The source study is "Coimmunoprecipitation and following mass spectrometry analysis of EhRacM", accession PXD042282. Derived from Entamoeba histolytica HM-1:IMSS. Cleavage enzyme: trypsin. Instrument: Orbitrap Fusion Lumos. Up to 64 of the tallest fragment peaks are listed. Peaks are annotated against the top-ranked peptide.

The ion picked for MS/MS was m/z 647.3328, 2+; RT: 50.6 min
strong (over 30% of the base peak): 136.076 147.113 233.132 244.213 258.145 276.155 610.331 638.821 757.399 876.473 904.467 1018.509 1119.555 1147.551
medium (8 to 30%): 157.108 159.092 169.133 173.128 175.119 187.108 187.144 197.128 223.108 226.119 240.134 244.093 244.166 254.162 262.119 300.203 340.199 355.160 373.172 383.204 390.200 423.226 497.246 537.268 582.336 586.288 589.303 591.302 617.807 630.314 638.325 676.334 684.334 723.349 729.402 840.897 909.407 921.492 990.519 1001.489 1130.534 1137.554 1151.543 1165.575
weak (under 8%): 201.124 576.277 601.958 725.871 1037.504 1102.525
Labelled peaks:
- y1 +K, 147.113
- y2 +E, 276.155
- y3 +N, 390.200
- y4 +F, 537.268
- y5 +F, 684.334
- y9, 1137.554
- b2 +RP, 254.162
- b3 +E, 383.204
- b4 +N, 497.246
- b5 +I, 610.331
- b6 +F, 757.399
- b7 +F, 904.467
- b8 +N, 1018.509
- b9 +E, 1147.551
- y2-18, 258.145
- y3-17, 373.172
- y9-18, 1119.555
- b8-17, 1001.489
- b9-17, 1130.534
- a5, 582.336
- a6, 729.402
- a7, 876.473
- a8, 990.519
- precursor-18(2+), 638.325
- precursor-17(2+), 638.821
- internal EN, 244.093
- internal FN, 262.119
Leading candidate: RPENIFFNEK
Confidence: very high
Elemental formula: C59H88N16O17; Precursor error: -0.2 ppm; Intensity explained: 61%; Bonds covered: 9 of 9; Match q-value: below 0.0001; Source protein: TNase-like domain-containing protein (EHI_005150, C4M0A8); Position in protein: 168-177; Taxon: Entamoeba histolytica; Order not fixed by the main ion series: none